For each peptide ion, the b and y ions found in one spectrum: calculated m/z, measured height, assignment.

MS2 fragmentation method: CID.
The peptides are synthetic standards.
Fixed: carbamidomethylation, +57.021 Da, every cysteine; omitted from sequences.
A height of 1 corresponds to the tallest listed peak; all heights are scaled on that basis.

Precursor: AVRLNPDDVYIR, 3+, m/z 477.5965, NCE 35
> 171.113[0.009] b2+
> 175.119[0.027] y1+
> 220.653[0.001] b4++
> 226.137[0.019] y3++
> 275.671[0.042] y4++
> 277.674[0.027] b5++
> 288.203[0.142] y2+
> 326.200[0.044] b6++
> 327.214[0.053] b3+
> 333.184[0.027] y5++
> 383.714[0.544] b7++
> 390.698[0.004] y6++
> 439.224[0.366] y7++
> 440.298[0.091] b4+
> 441.227[0.258] b8++
> 451.266[1.000] y3+
> 490.762[0.468] b9++
> 496.246[0.011] y8++
> 550.335[0.178] y4+
> 554.341[0.403] b5+
> 572.293[0.093] b10++
> 628.835[0.082] b11++
> 630.838[0.068] y10++
> 651.394[0.001] b6+
> 665.362[0.390] y5+
> 680.373[0.007] y11++
> 766.421[0.036] b7+
> 780.389[0.018] y6+
> 877.441[0.018] y7+
> 881.448[0.102] b8+
> 980.516[0.015] b9+
> 1104.568[0.001] y9+
> 1143.579[0.003] b10+

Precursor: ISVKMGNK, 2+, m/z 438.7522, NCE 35
> 147.113[0.075] y1+
> 201.123[0.232] b2+
> 225.112[0.010] y4++
> 261.156[0.030] y2+
> 280.167[0.002] b5++
> 289.160[0.040] y5++
> 300.192[0.018] b3+
> 308.678[0.010] b6++
> 318.177[0.116] y3+
> 338.694[0.345] y6++
> 365.699[0.033] b7++
> 382.210[1.000] y7++
> 428.287[0.118] b4+
> 449.218[0.316] y4+
> 559.327[0.107] b5+
> 577.313[0.385] y5+
> 616.349[0.067] b6+
> 676.381[0.609] y6+
> 730.392[0.152] b7+
> 763.413[0.404] y7+

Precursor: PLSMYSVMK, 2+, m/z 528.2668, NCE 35
> 211.144[0.143] b2+
> 278.153[0.017] y2+
> 298.176[0.042] b3+
> 314.162[0.008] y5++
> 377.222[0.008] y3+
> 423.198[0.021] y7++
> 429.217[0.028] b4+
> 464.254[0.066] y4+
> 479.740[0.010] y8++
> 592.280[0.022] b5+
> 627.317[0.094] y5+
> 679.312[0.007] b6+
> 758.358[0.086] y6+
> 778.380[0.022] b7+
> 845.390[1.000] y7+
> 909.421[0.033] b8+
> 958.474[0.126] y8+

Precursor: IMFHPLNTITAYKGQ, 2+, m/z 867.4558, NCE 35
> 245.132[0.003] b2+
> 332.193[0.095] y3+
> 392.200[0.010] b3+
> 427.223[0.002] b7++
> 441.240[0.001] y8++
> 477.747[0.008] b8++
> 495.256[0.106] y4+
> 498.261[0.010] y9++
> 529.259[0.273] b4+
> 534.289[0.055] b9++
> 554.803[0.039] y10++
> 566.293[0.077] y5+
> 584.813[0.023] b10++
> 603.330[0.039] y11++
> 620.331[0.041] b11++
> 626.312[0.016] b5+
> 667.341[0.174] y6+
> 671.859[0.204] y12++
> 701.863[0.043] b12++
> 739.396[0.057] b6+
> 745.394[0.264] y13++
> 765.911[0.064] b13++
> 780.425[0.092] y7+
> 794.421[0.506] b14++
> 810.914[0.103] y14++
> 853.439[0.052] b7+
> 881.473[0.042] y8+
> 954.487[0.054] b8+
> 995.516[0.089] y9+
> 1067.571[0.172] b9+
> 1108.600[0.077] y10+
> 1168.618[0.099] b10+
> 1205.652[1.000] y11+
> 1239.655[0.274] b11+
> 1342.711[0.057] y12+
> 1402.719[0.458] b12+
> 1489.780[0.038] y13+
> 1530.814[0.031] b13+
> 1587.835[0.023] b14+

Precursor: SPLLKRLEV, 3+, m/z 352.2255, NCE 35
> 118.086[0.025] y1+
> 185.092[0.106] b2+
> 247.129[0.005] y2+
> 270.181[0.014] b5++
> 298.176[0.029] b3+
> 322.708[0.064] y5++
> 360.213[0.003] y3+
> 379.250[0.107] y6++
> 404.774[0.011] b7++
> 411.260[0.006] b4+
> 435.792[1.000] y7++
> 469.295[0.188] b8++
> 484.319[0.861] y8++
> 516.314[0.009] y4+
> 539.355[0.003] b5+
> 644.409[0.020] y5+
> 695.456[0.001] b6+
> 757.493[0.006] y6+
> 870.577[0.001] y7+

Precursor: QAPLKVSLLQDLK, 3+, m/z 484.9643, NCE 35
> 147.113[0.036] y1+
> 188.116[0.001] y3++
> 200.103[0.061] b2+
> 252.145[0.045] y4++
> 260.197[0.818] y2+
> 269.671[0.012] b5++
> 297.156[0.021] b3+
> 308.687[0.114] y5++
> 319.205[0.015] b6++
> 362.721[0.024] b7++
> 365.229[0.130] y6++
> 375.224[0.141] y3+
> 408.745[0.049] y7++
> 410.240[0.064] b4+
> 458.279[0.181] y8++
> 475.805[0.339] b9++
> 503.282[0.404] y4+
> 522.327[0.130] y9++
> 538.335[0.016] b5+
> 578.869[0.043] y10++
> 597.348[0.463] b11++
> 616.366[0.329] y5+
> 627.395[1.000] y11++
> 637.403[0.011] b6+
> 724.435[0.016] b7+
> 729.451[0.109] y6+
> 816.483[0.068] y7+
> 837.519[0.009] b8+
> 915.551[0.009] y8+
> 950.603[0.007] b9+
> 1078.662[0.002] b10+

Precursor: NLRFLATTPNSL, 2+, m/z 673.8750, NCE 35
> 219.134[0.005] y2+
> 228.134[0.006] b2+
> 333.177[0.008] y3+
> 358.216[0.005] b6++
> 384.235[0.049] b3+
> 430.230[0.639] y4+
> 459.264[0.002] b8++
> 507.790[0.007] b9++
> 531.277[0.559] y5+
> 531.304[0.559] b4+
> 560.311[0.008] y10++
> 564.812[0.049] b10++
> 608.328[0.232] b11++
> 616.854[0.014] y11++
> 632.325[0.211] y6+
> 644.388[0.392] b5+
> 703.362[0.271] y7+
> 715.425[0.326] b6+
> 816.446[0.637] y8+
> 816.473[0.637] b7+
> 917.520[1.000] b8+
> 963.515[0.043] y9+
> 1014.573[0.003] b9+
> 1119.616[0.038] y10+
> 1128.616[0.024] b10+
> 1215.648[0.004] b11+
> 1232.700[0.001] y11+

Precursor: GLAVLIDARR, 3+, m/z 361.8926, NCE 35
> 166.114[0.001] y2++
> 171.113[0.110] b2+
> 175.119[0.003] y1+
> 201.632[0.033] y3++
> 242.150[0.033] b3+
> 259.146[0.004] y4++
> 315.688[0.030] y5++
> 341.218[0.023] b4+
> 372.230[0.095] y6++
> 402.257[0.002] y3+
> 421.764[0.103] y7++
> 454.302[0.009] b5+
> 455.279[0.003] b9++
> 457.283[1.000] y8++
> 513.825[0.001] y9++
> 517.284[0.001] y4+
> 567.386[0.002] b6+
> 682.413[0.005] b7+
> 753.451[0.001] b8+

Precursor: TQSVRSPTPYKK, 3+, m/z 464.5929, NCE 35
> 147.113[0.008] y1+
> 230.114[0.095] b2+
> 268.166[0.015] y4++
> 275.208[0.002] y2+
> 286.661[0.003] b5++
> 317.146[0.008] b3+
> 318.689[0.001] y5++
> 330.177[0.002] b6++
> 367.216[0.003] y6++
> 378.704[0.001] b7++
> 410.732[0.003] y7++
> 416.214[0.001] b4+
> 429.227[0.025] b8++
> 477.754[0.001] b9++
> 488.782[0.015] y8++
> 535.324[0.060] y4+
> 538.317[0.038] y9++
> 559.285[0.007] b10++
> 581.833[1.000] y10++
> 623.333[0.026] b11++
> 636.372[0.010] y5+
> 645.862[0.027] y11++
> 659.347[0.005] b6+
> 733.424[0.004] y6+
> 756.400[0.001] b7+
> 820.456[0.002] y7+
> 857.448[0.012] b8+
> 954.500[0.001] b9+
> 976.557[0.001] y8+
> 1117.564[0.004] b10+

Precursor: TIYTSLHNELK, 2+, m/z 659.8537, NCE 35
> 215.139[0.055] b2+
> 260.197[0.088] y2+
> 320.674[0.003] y5++
> 377.216[0.002] y6++
> 378.202[0.041] b3+
> 389.239[0.009] y3+
> 408.716[0.001] b7++
> 420.732[0.027] y7++
> 465.738[0.003] b8++
> 471.256[0.047] y8++
> 479.250[0.024] b4+
> 503.282[0.131] y4+
> 530.259[0.027] b9++
> 552.788[1.000] y9++
> 566.282[0.013] b5+
> 586.801[0.006] b10++
> 609.330[0.039] y10++
> 640.341[0.212] y5+
> 679.366[0.007] b6+
> 753.425[0.113] y6+
> 816.425[0.085] b7+
> 840.457[0.260] y7+
> 930.468[0.021] b8+
> 941.505[0.302] y8+
> 1059.510[0.225] b9+
> 1104.568[0.503] y9+
> 1172.595[0.107] b10+

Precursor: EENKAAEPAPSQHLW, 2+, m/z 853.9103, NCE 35
> 259.092[0.001] b2+
> 318.181[0.023] y2+
> 373.135[0.007] b3+
> 386.677[0.007] b7++
> 435.204[0.003] b8++
> 455.240[0.047] y3+
> 468.240[0.008] y8++
> 470.722[0.003] b9++
> 501.230[0.031] b4+
> 519.249[0.014] b10++
> 562.765[0.008] b11++
> 568.280[0.011] y10++
> 572.267[0.037] b5+
> 583.299[0.022] y4+
> 643.305[0.110] b6+
> 667.846[0.052] y12++
> 670.331[0.031] y5+
> 695.323[0.138] b13++
> 724.868[0.184] y13++
> 751.865[0.567] b14++
> 767.383[0.416] y6+
> 772.347[0.389] b7+
> 789.389[0.060] y14++
> 838.421[0.050] y7+
> 869.400[0.013] b8+
> 935.473[1.000] y8+
> 940.437[0.173] b9+
> 1037.490[0.009] b10+
> 1064.516[0.159] y9+
> 1124.522[0.021] b11+
> 1135.553[0.181] y10+
> 1206.590[0.173] y11+
> 1252.580[0.040] b12+
> 1334.685[0.014] y12+
> 1389.639[0.029] b13+
> 1448.728[0.003] y13+